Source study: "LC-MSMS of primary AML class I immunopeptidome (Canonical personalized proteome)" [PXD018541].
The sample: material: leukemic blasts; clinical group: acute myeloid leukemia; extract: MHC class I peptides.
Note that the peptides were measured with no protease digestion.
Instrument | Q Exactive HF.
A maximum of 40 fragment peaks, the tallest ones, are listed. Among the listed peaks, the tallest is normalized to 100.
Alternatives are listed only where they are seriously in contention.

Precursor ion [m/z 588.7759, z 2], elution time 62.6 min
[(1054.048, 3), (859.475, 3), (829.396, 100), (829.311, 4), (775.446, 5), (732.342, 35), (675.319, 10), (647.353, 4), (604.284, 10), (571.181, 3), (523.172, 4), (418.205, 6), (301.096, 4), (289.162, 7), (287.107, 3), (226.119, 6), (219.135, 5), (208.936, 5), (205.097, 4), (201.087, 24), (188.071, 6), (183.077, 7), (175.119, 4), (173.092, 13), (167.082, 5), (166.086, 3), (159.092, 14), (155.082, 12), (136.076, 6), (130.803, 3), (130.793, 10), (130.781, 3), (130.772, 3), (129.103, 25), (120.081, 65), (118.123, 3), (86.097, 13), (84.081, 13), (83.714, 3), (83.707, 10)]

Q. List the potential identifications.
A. EAFPGAWENR
Confidence in the match: 0.99

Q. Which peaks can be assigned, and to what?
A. 175.119: y1 +R, 289.162: y2 +N, 418.205: y3 +E, 604.284: y4 +W, 675.319: y5 +A, 732.342: y6 +G, 829.396: y7 +P, 201.087: b2 +EA, 183.077: b2-H2O, 173.092: a2, 155.082: PG internal, 226.119: PGA internal, 120.081: immonium F, 159.092: immonium W

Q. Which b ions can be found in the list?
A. b2.

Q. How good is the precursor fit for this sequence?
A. Expected m/z 588.7753; deviation +1.1 ppm.

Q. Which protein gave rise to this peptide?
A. Apolipoprotein B receptor (APOBR, Q0VD83), residues 618 to 627.